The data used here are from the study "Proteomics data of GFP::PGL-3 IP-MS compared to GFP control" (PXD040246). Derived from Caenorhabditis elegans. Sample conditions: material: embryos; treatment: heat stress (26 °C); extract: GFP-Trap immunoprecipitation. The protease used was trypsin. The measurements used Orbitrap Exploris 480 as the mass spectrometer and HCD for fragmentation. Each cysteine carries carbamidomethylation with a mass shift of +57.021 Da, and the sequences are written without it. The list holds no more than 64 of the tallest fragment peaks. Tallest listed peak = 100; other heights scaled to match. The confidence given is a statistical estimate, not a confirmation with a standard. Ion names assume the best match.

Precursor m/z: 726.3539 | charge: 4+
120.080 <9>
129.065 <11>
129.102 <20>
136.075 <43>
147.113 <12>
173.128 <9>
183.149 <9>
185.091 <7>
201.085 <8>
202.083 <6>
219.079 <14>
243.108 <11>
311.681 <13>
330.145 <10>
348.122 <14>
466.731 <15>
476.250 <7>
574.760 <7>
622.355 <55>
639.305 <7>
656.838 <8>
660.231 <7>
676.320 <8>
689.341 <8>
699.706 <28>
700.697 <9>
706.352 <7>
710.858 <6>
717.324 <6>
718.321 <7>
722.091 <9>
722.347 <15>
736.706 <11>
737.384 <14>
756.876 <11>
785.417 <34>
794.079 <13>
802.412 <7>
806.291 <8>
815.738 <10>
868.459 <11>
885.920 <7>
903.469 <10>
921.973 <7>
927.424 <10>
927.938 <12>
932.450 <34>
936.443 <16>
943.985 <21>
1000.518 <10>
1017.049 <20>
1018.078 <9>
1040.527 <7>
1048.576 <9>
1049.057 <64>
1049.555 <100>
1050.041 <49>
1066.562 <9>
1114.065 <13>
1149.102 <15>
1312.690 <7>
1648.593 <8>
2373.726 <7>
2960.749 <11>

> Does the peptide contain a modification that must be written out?
Yes, it carries oxidation on M6 and oxidation on M20.

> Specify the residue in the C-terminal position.
Lysine [K].

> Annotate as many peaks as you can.
147.113 is y1 +K | 622.355 is y5 | 311.681 is y5++ | 785.417 is y6 +Y | 932.450 is y7 +M(ox) | 466.731 is y7++ | 943.985 is y16++ | 1000.518 is y17++ +I | 1049.057 is y18++ +P | 699.706 is y18+++ | 1149.102 is y20++ +AE | 129.065 is b2 +AG | 243.108 is b3 +N | 330.145 is b4 +S | 806.291 is b8 | 885.920 is b17++ | 936.443 is b18++ +T | 129.102 is y1-H2O | 868.459 is y7-CH4SO | 1017.049 is y18-CH4SO++ | 660.231 is b7-NH3 | 927.938 is b18-NH3++ | 722.091 is p-NH3++++ | 185.091 is int PS | 201.085 is int AE | 202.083 is int NS | 219.079 is int M(ox)A | 348.122 is int EM(ox)A | 476.250 is int PSYK | 136.075 is imm Y | 722.347 is p-NH3++++ 13C | 1049.555 is y18++ 13C

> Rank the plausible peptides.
{"AGNSEM(ox)AEPIAIRPTSETVM(ox)YPSYKK": "99%"}

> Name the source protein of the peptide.
proline--tRNA ligase (pars-1, Q22620), residues 182 to 207.

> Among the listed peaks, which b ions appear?
b2, b3, b4, b8, b17 and b18.